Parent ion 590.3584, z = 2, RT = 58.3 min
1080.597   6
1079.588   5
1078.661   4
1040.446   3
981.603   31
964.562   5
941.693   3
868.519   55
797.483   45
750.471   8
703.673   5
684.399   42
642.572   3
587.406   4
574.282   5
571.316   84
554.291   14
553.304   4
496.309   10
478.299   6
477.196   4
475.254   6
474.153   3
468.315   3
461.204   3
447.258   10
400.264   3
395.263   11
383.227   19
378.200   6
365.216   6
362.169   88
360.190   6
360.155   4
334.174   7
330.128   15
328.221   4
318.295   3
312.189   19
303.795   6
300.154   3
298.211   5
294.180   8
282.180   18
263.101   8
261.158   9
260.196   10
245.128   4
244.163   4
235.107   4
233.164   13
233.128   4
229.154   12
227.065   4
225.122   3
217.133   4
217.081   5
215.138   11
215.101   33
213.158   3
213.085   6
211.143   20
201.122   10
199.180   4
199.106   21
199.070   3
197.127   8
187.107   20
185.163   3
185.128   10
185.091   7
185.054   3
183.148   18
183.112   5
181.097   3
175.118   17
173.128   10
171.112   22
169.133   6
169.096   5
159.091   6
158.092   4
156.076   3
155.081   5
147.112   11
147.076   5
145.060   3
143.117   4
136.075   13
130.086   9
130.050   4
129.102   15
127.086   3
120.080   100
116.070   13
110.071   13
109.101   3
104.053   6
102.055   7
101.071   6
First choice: TPLALIPLGER 0.99
Molecular formula: C54H94N14O15; Calculated mass: 1178.7023 Da; Precursor error: -0.1 ppm; Intensity explained: 40%; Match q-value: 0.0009
Ions assigned: 571.316 y5; 868.519 y8; 797.483 y7; 684.399 y6; 981.603 y9; 171.112 a2; 199.106 b2; 312.189 b3; 383.227 b4; 282.180 internal PLA; 175.118 y1; 554.291 y5-NH3; 395.263 internal PLAL; 496.309 b5; 294.180 b3-H2O; 102.055 immonium E; 365.216 b4-H2O; 478.299 b5-H2O; 298.211 internal LAL; 553.304 y5-H2O; 1078.661 y10; 158.092 y1-NH3; 300.154 internal LGE; 468.315 a5; 181.097 b2-H2O

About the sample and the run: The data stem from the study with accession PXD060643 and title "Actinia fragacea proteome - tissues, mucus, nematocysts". The sample comes from Actinia fragacea. Conditions of this sample: extract: SDT buffer protein extract, trypsin digest. The enzyme used for digestion was trypsin. Acquisition instrument: Q Exactive HF.